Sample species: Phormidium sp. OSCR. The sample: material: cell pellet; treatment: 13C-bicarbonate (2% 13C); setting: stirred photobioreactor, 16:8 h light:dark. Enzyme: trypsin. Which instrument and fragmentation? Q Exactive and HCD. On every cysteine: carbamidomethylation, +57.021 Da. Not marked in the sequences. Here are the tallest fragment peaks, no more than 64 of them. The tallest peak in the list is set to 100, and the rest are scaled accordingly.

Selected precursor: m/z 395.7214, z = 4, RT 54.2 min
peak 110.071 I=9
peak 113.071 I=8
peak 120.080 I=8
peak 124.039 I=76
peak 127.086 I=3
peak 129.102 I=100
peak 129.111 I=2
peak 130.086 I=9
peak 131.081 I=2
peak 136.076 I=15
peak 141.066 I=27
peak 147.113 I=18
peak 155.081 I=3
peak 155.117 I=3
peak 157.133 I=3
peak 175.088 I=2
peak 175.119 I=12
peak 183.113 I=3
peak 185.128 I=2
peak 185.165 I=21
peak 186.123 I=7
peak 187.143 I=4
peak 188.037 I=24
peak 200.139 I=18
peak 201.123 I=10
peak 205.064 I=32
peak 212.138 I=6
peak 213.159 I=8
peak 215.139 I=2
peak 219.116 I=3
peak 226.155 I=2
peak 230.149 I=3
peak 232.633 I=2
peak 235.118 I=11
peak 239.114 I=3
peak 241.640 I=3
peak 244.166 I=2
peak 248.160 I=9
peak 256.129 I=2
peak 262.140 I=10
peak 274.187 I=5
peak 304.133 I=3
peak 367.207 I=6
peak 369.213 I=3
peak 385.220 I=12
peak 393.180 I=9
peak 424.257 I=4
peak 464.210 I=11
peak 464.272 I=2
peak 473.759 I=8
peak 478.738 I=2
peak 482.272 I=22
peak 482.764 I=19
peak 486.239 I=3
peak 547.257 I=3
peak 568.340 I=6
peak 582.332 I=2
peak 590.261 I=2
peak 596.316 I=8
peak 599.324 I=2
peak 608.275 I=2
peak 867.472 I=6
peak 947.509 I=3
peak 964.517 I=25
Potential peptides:
* GM(+15.99)VLAKPGTINPHTK [confident, 99%]
Calculated mass: 1578.8552 Da | Precursor error: +0.8 ppm | Order not shown by the fragments: G1-M2, A5-K6, G8-I10
Labelled peaks:
m/z 110.071: imm H
m/z 129.102: y1-H2O
m/z 130.086: y1-NH3
m/z 141.066: b2-CH4SO
m/z 147.113: y1
m/z 205.064: b2
m/z 230.149: y2-H2O
m/z 232.633: y4-H2O 2+
m/z 241.640: y4 2+
m/z 248.160: y2
m/z 256.129: PGT internal
m/z 304.133: b3
m/z 367.207: y3-H2O
m/z 369.213: PGTI internal
m/z 385.220: y3
m/z 424.257: b5-CH4SO
m/z 473.759: y9-H2O 2+
m/z 482.272: y4
m/z 482.764: y9 2+
m/z 582.332: y11 2+
m/z 596.316: y5
m/z 599.324: b6-NH3
m/z 867.472: y8
m/z 964.517: y9